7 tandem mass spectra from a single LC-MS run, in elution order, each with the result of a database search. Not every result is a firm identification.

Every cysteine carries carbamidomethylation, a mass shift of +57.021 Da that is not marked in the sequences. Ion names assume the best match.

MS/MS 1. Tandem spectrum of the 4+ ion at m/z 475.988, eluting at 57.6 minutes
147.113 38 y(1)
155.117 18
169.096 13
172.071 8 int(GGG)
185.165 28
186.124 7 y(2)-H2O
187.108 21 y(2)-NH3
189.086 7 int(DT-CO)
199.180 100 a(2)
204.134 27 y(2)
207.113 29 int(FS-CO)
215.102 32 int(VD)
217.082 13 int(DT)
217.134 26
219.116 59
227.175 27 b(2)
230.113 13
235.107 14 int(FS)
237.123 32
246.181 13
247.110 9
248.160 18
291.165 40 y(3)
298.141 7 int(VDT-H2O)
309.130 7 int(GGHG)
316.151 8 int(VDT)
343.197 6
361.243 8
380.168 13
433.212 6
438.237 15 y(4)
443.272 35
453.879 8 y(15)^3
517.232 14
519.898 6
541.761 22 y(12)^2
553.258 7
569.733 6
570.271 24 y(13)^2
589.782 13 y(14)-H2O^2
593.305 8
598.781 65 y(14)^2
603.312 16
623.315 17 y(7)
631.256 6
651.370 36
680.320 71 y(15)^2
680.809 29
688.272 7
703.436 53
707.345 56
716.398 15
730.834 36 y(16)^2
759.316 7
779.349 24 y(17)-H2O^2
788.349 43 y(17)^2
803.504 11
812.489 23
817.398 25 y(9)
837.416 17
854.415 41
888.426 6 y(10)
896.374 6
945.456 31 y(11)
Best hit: IIVDTYGGHGAHGGGAFSGK
Conf.: 99%
Alternatives: nothing close
Monoisotopic mass: 1899.9228 Da
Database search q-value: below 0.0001

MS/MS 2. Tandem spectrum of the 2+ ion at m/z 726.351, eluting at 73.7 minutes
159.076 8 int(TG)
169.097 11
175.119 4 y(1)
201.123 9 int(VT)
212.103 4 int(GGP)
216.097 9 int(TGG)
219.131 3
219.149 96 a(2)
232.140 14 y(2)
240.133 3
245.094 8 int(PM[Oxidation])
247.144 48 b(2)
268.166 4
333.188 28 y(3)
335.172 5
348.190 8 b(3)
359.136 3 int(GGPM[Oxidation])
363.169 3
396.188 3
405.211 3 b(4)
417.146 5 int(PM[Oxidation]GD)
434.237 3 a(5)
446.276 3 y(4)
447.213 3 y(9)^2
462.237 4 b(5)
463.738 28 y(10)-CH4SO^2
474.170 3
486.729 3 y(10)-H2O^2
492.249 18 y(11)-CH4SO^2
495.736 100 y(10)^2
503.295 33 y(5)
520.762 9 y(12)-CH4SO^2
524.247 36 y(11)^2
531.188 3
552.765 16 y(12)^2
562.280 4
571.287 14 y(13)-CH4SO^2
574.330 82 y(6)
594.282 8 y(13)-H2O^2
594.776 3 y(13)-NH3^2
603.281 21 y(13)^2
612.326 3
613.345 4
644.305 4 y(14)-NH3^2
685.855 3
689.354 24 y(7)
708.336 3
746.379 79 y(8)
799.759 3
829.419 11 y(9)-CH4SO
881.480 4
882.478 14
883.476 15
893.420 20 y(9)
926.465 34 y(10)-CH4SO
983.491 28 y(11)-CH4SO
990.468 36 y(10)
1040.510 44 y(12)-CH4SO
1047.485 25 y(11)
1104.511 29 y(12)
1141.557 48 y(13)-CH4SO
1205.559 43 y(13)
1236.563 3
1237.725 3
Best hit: FVTGGPM[Oxidation]GDAGLTGR
Conf.: 99%
Alternatives: nothing close
Monoisotopic mass: 1450.6875 Da
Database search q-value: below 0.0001

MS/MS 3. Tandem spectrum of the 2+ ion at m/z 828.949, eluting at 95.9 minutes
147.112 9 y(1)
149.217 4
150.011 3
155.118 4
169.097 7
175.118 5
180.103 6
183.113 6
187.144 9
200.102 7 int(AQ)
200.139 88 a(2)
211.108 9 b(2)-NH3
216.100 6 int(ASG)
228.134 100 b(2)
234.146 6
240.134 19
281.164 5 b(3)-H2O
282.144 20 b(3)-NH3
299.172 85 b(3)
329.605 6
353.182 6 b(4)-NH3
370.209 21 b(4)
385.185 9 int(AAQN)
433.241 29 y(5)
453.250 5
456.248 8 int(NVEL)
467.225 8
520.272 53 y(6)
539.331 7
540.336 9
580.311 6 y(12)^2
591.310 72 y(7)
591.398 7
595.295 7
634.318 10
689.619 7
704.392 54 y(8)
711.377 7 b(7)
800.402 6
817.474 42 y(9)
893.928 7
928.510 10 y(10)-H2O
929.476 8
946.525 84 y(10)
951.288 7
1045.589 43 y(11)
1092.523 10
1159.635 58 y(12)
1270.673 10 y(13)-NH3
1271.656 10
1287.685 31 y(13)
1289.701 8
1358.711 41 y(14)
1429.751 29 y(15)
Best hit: NLAAQNVELIASGGTAK
Conf.: 99%
Alternatives: nothing close
Monoisotopic mass: 1655.8842 Da
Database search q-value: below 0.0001

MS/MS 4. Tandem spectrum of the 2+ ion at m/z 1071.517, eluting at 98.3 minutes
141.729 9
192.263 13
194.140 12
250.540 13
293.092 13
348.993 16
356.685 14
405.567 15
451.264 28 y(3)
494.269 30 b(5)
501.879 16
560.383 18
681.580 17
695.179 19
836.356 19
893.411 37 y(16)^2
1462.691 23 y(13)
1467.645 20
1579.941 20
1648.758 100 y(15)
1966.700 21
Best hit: SLGVHGEFGQSAYTAADLYR
Conf.: 60%
Alternatives: nothing close

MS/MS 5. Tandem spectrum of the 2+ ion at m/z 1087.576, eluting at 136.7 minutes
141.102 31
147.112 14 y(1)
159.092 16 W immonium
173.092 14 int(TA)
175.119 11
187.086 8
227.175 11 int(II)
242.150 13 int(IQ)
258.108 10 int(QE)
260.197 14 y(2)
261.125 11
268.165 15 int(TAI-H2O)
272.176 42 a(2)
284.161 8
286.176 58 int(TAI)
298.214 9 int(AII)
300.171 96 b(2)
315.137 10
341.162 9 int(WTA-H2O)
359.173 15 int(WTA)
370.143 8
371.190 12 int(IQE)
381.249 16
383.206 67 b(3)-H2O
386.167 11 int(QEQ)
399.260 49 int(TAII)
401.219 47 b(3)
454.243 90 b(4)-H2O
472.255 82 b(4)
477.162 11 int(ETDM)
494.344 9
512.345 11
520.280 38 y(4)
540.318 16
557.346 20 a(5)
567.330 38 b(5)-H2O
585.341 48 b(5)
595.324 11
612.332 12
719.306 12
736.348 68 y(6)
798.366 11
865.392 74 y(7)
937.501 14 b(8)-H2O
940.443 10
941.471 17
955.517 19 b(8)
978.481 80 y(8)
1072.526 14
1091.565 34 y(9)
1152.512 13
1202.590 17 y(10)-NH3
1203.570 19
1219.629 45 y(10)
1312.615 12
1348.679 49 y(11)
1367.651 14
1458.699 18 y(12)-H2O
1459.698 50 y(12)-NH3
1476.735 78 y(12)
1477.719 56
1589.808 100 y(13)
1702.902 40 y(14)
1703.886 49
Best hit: LWTAIIQEQLLETDMEIK
Conf.: 99%
Alternatives: nothing close
Monoisotopic mass: 2173.1341 Da
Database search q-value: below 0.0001

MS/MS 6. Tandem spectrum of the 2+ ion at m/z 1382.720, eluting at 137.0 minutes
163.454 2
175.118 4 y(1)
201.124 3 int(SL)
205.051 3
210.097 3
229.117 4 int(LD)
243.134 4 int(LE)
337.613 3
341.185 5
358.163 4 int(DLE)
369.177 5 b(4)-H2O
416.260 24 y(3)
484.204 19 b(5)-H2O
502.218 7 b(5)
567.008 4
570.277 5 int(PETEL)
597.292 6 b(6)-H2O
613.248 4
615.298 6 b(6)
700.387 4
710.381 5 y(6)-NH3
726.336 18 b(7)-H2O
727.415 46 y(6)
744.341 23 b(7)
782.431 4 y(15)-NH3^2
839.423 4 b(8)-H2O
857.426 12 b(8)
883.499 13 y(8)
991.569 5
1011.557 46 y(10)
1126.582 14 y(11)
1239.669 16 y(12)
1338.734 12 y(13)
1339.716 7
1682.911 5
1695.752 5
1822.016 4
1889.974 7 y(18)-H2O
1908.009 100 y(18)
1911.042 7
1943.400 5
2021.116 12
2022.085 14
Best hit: EGSLDLEIPETELVIDGAGVPVDIQR
Conf.: 90%
Alternatives: nothing close
Monoisotopic mass: 2763.4178 Da
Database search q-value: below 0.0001

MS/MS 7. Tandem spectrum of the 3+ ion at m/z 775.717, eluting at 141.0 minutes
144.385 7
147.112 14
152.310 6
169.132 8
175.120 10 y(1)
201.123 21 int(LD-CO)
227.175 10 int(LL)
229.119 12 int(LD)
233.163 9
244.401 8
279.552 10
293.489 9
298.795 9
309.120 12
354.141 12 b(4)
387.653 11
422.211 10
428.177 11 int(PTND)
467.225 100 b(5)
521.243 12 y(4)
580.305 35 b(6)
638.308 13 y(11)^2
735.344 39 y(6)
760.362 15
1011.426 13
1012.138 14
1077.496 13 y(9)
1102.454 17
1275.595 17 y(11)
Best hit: [Gln->pyro-Glu]-QGANLLLLDEPTNDLDVNTMR
Conf.: 90%
Alternatives: nothing close
Monoisotopic mass: 2324.1318 Da
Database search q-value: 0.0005

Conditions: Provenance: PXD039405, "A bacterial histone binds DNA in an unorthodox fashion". Recorded for this sample: organism: Bdellovibrio bacteriovorus; material: cells; extract: whole cell extract; method: Q Exactive, HCD, 120 min gradient. Protein digestion was performed with trypsin. Fragmentation used: HCD.